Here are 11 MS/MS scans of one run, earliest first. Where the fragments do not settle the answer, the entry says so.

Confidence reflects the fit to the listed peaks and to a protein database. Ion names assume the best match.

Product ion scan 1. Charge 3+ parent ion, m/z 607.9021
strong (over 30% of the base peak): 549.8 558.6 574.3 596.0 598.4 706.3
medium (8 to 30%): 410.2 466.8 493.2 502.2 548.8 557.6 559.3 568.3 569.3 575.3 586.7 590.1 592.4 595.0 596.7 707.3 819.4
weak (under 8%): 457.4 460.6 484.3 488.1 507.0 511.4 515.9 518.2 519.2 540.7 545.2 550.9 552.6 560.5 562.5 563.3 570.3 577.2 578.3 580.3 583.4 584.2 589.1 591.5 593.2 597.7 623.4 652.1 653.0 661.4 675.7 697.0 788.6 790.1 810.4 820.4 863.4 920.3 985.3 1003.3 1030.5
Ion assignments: 577.2 (y(5)+), 706.3 (y(6)+ +E), 819.4 (y(7)+ +I), 410.2 (y(7)++), 920.3 (y(8)+ +T), 511.4 (y(9)++ +T), 1003.3 (b(9)+), 502.2 (b(9)++), 558.6 (b(10)++ +I), 488.1 (b(5)-H3PO4+), 493.2 (b(9)-H2O++), 549.8 (b(10)-H2O++), 574.3 (b(11)-H3PO4++), 568.3 (y(10)++ or b(5)-H2O+), 707.3 (y(6)+ iso1), 820.4 (y(7)+ iso1)
Possible peptides:
1. ESS(+79.97)DSTNTTIEDEDAK	0.30
2. ESSDS(+79.97)TNTTIEDEDAK	0.30
3. ES(+79.97)SDSTNTTIEDEDAK	0.25
These differ only in where the modification sits.
From protein: Calcium/calmodulin-dependent protein kinase type II subunit beta (Camk2b, P28652)

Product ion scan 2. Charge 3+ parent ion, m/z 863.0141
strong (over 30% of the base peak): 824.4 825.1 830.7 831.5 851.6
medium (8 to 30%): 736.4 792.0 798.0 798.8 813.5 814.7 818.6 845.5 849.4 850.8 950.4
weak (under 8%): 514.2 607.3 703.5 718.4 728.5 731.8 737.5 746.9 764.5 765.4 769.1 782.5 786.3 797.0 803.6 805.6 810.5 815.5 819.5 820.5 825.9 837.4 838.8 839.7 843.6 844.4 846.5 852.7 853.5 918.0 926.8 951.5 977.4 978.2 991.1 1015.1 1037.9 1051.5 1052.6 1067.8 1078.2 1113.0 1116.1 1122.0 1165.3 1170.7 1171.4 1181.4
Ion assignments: 607.3 (y(5)+), 736.4 (y(6)+ +E), 849.4 (y(7)+ +I), 950.4 (y(8)+ +T), 1051.5 (y(9)+ +T), 825.1 (y(14)++), 514.2 (b(5)+), 814.7 (b(21)+++ or y(21)-H2O+++), 830.7 (prec-H3PO4+++), 737.5 (y(6)+ iso1), 951.5 (y(8)+ iso1), 1052.6 (y(9)+ iso1)
Possible peptides:
1. KNDGVKES(+79.97)SES(+79.97)TNTTIEDEDTK	0.25
2. KNDGVKES(+79.97)S(+79.97)ESTNTTIEDEDTK	0.20
3. KNDGVKESS(+79.97)ES(+79.97)TNTTIEDEDTK	0.20
4. KNDGVKES(+79.97)SEST(+79.97)NTTIEDEDTK	0.10
These differ only in where the modification sits.

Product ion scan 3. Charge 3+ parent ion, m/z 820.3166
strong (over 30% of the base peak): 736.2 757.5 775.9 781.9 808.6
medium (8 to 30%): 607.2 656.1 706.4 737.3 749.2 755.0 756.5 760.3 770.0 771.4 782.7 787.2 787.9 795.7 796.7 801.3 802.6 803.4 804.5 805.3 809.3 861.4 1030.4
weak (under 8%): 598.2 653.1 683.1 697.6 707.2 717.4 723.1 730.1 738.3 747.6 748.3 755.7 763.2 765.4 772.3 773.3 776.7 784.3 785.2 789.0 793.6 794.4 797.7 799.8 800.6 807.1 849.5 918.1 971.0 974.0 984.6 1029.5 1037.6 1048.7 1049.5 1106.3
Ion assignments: 607.2 (y(5)+), 736.2 (y(6)+ +E), 849.5 (y(7)+ +I), 717.4 (y(12)++), 781.9 (y(13)++ +E), 656.1 (b(12)-H3PO4++), 706.4 (b(13)-H3PO4++), 787.9 (prec-H3PO4+++), 737.3 (y(6)+ iso1)
Possible peptides:
1. NDGVKESS(+79.97)ES(+79.97)TNTTIEDEDTK	0.15
2. NDGVKES(+79.97)SES(+79.97)TNTTIEDEDTK	0.15
3. NDGVKESS(+79.97)ESTNT(+79.97)TIEDEDTK	0.10
4. NDGVKESS(+79.97)EST(+79.97)NTTIEDEDTK	0.10
These differ only in where the modification sits.

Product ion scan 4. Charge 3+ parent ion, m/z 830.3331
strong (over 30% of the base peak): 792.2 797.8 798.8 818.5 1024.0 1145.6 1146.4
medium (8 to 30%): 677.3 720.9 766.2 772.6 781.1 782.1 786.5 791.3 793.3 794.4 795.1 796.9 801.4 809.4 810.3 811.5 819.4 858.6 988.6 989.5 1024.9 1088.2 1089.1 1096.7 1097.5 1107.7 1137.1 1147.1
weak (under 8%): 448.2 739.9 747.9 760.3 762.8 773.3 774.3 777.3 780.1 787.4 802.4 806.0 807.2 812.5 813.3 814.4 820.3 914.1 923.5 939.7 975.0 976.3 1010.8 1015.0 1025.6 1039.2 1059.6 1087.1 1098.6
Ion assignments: 448.2 (y(4)+), 677.3 (y(7)+ +GGD), 720.9 (y(13)++), 858.6 (y(15)++ +M(+15.99)Q), 988.6 (y(17)++ +ME), 1024.0 (y(18)++ +A), 1059.6 (y(19)++ +A), 1088.2 (y(20)++ +G), 1145.6 (y(21)++ +D), 1146.4 (b(11)+), 1107.7 (b(21)++), 809.4 (y(15)-H3PO4++), 939.7 (y(17)-H3PO4++), 975.0 (y(18)-H3PO4++), 1039.2 (y(20)-H3PO4++), 1096.7 (y(21)-H3PO4++), 797.8 (prec-H3PO4+++)
Possible peptides:
1. AQDGAAMEM(+15.99)QPLKS(+79.97)EEGGDGDEK	0.70
2. AQDGAAM(+15.99)EMQPLKS(+79.97)EEGGDGDEK	0.30
These differ only in where the modification sits.
From protein: Plasma membrane calcium-transporting ATPase 1 (Atp2b1, G5E829)

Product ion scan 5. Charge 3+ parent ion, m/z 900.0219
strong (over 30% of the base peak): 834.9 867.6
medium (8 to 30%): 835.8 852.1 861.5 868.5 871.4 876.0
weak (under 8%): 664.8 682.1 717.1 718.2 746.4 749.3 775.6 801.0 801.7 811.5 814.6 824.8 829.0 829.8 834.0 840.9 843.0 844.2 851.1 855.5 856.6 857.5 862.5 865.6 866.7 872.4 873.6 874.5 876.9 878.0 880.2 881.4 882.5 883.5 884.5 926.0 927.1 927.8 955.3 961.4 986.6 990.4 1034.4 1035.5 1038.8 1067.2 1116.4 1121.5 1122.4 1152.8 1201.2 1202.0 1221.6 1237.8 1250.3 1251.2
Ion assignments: 746.4 (y(14)++), 1116.4 (y(20)++), 1221.6 (y(22)++ +PL), 867.6 (prec-H3PO4+++)
Possible peptides:
1. KAGPLGGS(+79.97)S(+79.97)YEEEEEEEGGGGGERK	0.55
2. KAGPLGGS(+79.97)SY(+79.97)EEEEEEEGGGGGERK	0.20
3. KAGPLGGSS(+79.97)Y(+79.97)EEEEEEEGGGGGERK	0.15
These differ only in where the modification sits.
From protein: Nectin-1 (Nectin1, Q9JKF6)

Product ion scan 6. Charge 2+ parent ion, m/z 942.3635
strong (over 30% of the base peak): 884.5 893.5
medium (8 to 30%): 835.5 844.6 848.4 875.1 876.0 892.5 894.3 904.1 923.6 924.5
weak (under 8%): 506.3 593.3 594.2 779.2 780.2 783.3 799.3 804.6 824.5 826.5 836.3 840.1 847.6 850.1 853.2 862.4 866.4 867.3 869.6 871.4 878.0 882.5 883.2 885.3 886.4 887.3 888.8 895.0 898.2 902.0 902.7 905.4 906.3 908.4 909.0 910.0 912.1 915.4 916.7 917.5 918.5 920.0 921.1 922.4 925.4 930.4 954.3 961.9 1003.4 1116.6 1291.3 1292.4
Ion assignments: 506.3 (y(4)+), 593.3 (y(5)+ +S), 779.2 (y(7)+ +GE), 1003.4 (y(9)+ +GS(+79.97)), 1291.3 (b(12)+), 848.4 (y(8)-H3PO4+), 905.4 (y(9)-H3PO4+), 783.3 (b(8)-H3PO4+), 893.5 (prec-H3PO4++), 780.2 (y(7)+ iso1), 906.3 (y(9)-H3PO4+ iso1), 1292.4 (b(12)+ iso1)
Possible peptides:
1. THS(+79.97)TSSSIGS(+79.97)GESPFSR	0.20
2. THSTS(+79.97)SSIGS(+79.97)GESPFSR	0.15
3. T(+79.97)HSTSSSIGS(+79.97)GESPFSR	0.05
4. THST(+79.97)SSSIGS(+79.97)GESPFSR	0.05
These differ only in where the modification sits.

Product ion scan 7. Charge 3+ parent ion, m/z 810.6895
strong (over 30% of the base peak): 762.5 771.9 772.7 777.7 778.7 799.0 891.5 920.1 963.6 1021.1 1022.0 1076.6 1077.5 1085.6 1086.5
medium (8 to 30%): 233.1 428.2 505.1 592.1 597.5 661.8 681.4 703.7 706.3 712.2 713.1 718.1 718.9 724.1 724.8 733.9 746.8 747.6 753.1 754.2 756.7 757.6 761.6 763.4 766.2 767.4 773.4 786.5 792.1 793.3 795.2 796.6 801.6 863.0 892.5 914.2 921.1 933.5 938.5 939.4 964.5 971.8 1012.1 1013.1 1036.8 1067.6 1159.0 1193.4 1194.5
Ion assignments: 938.5 (y(8)+), 661.8 (y(13)++), 733.9 (y(15)++ +GS), 762.5 (y(16)++ +G), 863.0 (y(18)++ +NS), 891.5 (y(19)++ +G), 920.1 (y(20)++ +G), 963.6 (y(21)++ +S), 1021.1 (y(22)++ +D), 1085.6 (y(23)++ +E), 1159.0 (y(24)++ +F), 505.1 (b(4)+), 592.1 (b(5)+ +S), 706.3 (b(7)+ +GG), 746.8 (b(17)++), 1036.8 (y(23)-H3PO4++), 786.5 (b(18)-H2O++), 233.1 (a(2)+), 777.7 (prec-H3PO4+++), 939.4 (y(8)+ iso1)
Possible peptides:
1. LFEDSGGNSGGSGGGGRPTLSS(+79.97)PEK	0.65
2. LFEDSGGNSGGSGGGGRPTLS(+79.97)SPEK	0.25
3. LFEDSGGNSGGSGGGGRPT(+79.97)LSSPEK	0.05
These differ only in where the modification sits.
From protein: SLIT and NTRK-like protein 3 (Slitrk3, Q810B9)

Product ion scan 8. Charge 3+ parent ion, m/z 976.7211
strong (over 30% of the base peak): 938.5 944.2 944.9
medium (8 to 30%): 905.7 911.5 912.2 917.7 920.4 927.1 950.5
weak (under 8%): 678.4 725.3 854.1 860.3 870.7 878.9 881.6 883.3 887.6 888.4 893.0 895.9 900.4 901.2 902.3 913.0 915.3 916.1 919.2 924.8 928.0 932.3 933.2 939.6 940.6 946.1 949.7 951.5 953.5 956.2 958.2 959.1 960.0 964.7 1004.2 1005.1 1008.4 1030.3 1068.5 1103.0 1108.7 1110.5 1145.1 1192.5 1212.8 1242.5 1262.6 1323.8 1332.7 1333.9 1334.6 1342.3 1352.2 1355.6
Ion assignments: 725.3 (y(5)+), 953.5 (y(7)+ +EV), 1068.5 (y(8)+ +D), 1334.6 (y(10)+ +S(+79.97)V), 920.4 (y(22)+++), 915.3 (b(8)+), 1030.3 (b(9)+ +D), 932.3 (b(9)-H3PO4+), 1110.5 (b(20)-H3PO4++), 944.2 (prec-H3PO4+++), 933.2 (b(9)-H3PO4+ iso1)
Possible peptides:
1. IGHHSTS(+79.97)DDSSAYRS(+79.97)VDEVNYWDK	0.15
2. IGHHS(+79.97)TSDDSSAYRS(+79.97)VDEVNYWDK	0.15
3. IGHHST(+79.97)SDDSSAYRS(+79.97)VDEVNYWDK	0.15
4. IGHHSTS(+79.97)DDS(+79.97)SAYRSVDEVNYWDK	0.10
These differ only in where the modification sits.

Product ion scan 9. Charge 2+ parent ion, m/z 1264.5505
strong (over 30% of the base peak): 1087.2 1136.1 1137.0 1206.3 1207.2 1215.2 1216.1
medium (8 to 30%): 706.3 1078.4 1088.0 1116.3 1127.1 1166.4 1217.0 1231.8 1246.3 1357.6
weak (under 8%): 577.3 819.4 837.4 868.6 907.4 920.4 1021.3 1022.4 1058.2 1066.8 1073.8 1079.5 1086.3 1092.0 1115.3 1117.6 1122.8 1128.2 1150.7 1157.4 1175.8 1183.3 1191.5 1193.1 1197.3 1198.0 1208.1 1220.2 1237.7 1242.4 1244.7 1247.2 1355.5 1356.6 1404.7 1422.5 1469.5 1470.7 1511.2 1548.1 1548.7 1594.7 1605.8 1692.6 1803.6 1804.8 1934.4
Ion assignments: 577.3 (y(5)+), 706.3 (y(6)+ +E), 819.4 (y(7)+ +I), 920.4 (y(8)+ +T), 1021.3 (y(9)+ +T), 1605.8 (y(14)+), 1136.1 (y(21)++), 1594.7 (y(15)-H3PO4+), 1803.6 (y(16)-H2O+), 1078.4 (y(20)-H2O++), 1127.1 (y(21)-H2O++), 1087.2 (y(21)-H3PO4++ or y(20)++), 1215.2 (prec-H3PO4++)
Possible peptides:
1. GSLPPAALESSDS(+79.97)TNTTIEDEDAK	0.35
2. GSLPPAALESS(+79.97)DSTNTTIEDEDAK	0.20
3. GSLPPAALESSDST(+79.97)NTTIEDEDAK	0.15
4. GSLPPAALESSDSTNT(+79.97)TIEDEDAK	0.10
These differ only in where the modification sits.
From protein: calcium/calmodulin-dependent protein kinase (Camk2b, Q5SVI1)

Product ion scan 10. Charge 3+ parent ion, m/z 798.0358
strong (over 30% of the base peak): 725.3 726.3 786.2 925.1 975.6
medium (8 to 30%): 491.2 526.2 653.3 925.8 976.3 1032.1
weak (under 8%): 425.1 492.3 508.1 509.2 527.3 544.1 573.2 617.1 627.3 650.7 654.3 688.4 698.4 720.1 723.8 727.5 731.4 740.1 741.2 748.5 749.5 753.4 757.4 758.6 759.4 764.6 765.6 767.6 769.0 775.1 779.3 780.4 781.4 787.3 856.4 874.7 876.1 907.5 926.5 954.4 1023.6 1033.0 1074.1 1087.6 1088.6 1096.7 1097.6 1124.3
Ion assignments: 925.1 (y(16)++), 617.1 (y(16)+++), 975.6 (y(17)++ +T), 1032.1 (y(18)++ +L), 1096.7 (y(19)++ +E), 748.5 (b(14)++), 876.1 (y(16)-H3PO4++), 926.5 (y(17)-H3PO4++), 526.2 (b(5)-H2O+ or b(10)-H2O++)
Possible peptides:
1. EAELTPENIAAAREES(+79.97)EPEVK	0.90
Molecular formula: C97H159N26O42P; Calculated mass: 2391.0843 Da; Share of listed intensity explained: 33%; From protein: Microtubule-associated protein 1A (Map1a, Q9QYR6)

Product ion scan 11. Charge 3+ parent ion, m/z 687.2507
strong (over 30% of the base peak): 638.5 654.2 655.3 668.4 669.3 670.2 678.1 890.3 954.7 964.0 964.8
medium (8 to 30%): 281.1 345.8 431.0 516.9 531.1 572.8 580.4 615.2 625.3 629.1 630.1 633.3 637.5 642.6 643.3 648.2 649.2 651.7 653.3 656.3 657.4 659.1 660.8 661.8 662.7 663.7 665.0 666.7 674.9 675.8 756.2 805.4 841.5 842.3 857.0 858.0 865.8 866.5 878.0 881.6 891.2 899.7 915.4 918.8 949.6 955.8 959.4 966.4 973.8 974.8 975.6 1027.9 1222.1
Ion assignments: 281.1 (y(2)+ +FD), 805.4 (b(13)++), 890.3 (b(15)++ +GL), 964.0 (b(16)++ +F), 756.2 (b(13)-H3PO4++), 841.5 (b(15)-H3PO4++)
Possible peptides:
1. KEES(+79.97)EESEDDM(+15.99)GFGLFD	0.60
2. KEESEES(+79.97)EDDM(+15.99)GFGLFD	0.30
These differ only in where the modification sits.
From protein: Large ribosomal subunit protein P1 (Rplp1, P47955)

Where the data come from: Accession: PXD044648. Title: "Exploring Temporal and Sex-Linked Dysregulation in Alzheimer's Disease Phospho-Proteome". The analysed material came from Mus musculus. Hippocampus lysed in 2% SDS with protease/phosphatase inhibitors, FASP digestion with LysC/trypsin, C18 desalting, TiO2 phosphopeptide enrichment; 300 ng injected, randomized; NanoAcquity UPLC with Orbitrap Elite LC-MS/MS. Conditions of this sample: material: hippocampus; time: 9 months of age; extract: TiO2-enriched phosphopeptides. The protease used was trypsin. Instrument: LTQ Orbitrap Elite (fragmentation by CID). Fragment m/z values are accurate only to about 0.5.